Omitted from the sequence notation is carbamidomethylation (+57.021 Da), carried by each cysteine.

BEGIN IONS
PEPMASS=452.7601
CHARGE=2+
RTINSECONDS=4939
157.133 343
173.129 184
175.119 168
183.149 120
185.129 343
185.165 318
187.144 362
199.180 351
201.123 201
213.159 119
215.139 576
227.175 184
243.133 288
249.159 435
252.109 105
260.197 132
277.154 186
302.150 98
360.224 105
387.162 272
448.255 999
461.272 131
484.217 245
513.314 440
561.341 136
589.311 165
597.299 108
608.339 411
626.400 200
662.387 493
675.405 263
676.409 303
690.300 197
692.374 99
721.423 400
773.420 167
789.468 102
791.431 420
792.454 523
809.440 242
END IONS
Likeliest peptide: IETLPGFK
Probability correct: 0.99
Precursor mass error: -1.0 ppm | Bond coverage: 4 of 7 | Protein match: N(4)-bis(aminopropyl)spermidine synthase (bpsA, O67635) | Protein positions: 328-335 | Organism: Aquifex aeolicus | Measured neutral mass: 903.506 Da
Interpreted peaks:
- 448.255: y4
- 561.341: y5
- 662.387: y6
- 791.431: y7
- 243.133: b2
- 277.154: y2-NH3
- 773.420: y7-H2O
- 215.139: a2
- 302.150: internal-PGF
Likely interfering peptide: IALFTNVK, 2+, precursor 453.28. Ions: b2 185.129, y3 360.224, y4 461.272, y5 608.339, y6 721.423

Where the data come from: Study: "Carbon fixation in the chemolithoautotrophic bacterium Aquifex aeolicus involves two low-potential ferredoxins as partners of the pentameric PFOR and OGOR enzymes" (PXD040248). The sample under study is from Aquifex aeolicus. Recorded for this sample: strain: VF5; material: cells; medium: SME mineral medium with thiosulfate under H2/CO2; time: late exponential phase; extract: total protein extract (5% SDS), S-Trap digestion. Digestion enzyme: trypsin. Spectra were recorded on Q Exactive using HCD fragmentation.